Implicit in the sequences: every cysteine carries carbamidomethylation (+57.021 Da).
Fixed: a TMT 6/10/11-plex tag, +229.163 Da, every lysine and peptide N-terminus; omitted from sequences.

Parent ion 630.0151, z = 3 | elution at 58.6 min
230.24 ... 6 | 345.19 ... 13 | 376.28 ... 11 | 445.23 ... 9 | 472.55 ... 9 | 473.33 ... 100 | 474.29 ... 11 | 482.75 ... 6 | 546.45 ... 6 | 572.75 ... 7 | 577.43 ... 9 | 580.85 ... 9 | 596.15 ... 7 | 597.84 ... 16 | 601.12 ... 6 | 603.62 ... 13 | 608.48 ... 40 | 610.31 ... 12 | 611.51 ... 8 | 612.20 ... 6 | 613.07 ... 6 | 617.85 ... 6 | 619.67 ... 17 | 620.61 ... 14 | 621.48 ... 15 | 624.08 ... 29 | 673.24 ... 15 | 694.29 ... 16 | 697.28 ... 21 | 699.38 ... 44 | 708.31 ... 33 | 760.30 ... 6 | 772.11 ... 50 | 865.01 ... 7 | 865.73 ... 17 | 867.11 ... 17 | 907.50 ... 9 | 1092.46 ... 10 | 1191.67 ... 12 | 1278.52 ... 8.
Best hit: QSIDSFGQVSHPK
How sure: 99%
Mods: only the fixed ones
Protein: Spermatogenesis-associated serine-rich protein 2 (Spats2, Q8K1N4)
Residues: 363-375
Taxon: Mus musculus
Precursor neutral mass: 1887.023 Da
Marked peaks: 376.28 -> y1 | 473.33 -> y2 | 610.31 -> y3 | 697.28 -> y4 | 608.48 -> y9++ | 445.23 -> b2 | 673.24 -> b4 | 760.30 -> b5 | 907.50 -> b6 | 1092.46 -> b8 | 1191.67 -> b9 | 596.15 -> b9++ | 1278.52 -> b10 | 708.31 -> b11++ | 699.38 -> b11-H2O++ | 624.08 -> precursor-H2O+++ | 474.29 -> y2 13C

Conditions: The sample derives from Mus musculus. Proteolysis: trypsin. Fragment ions were generated by CID. Fragment masses are of low resolution, good to about 0.5 m/z.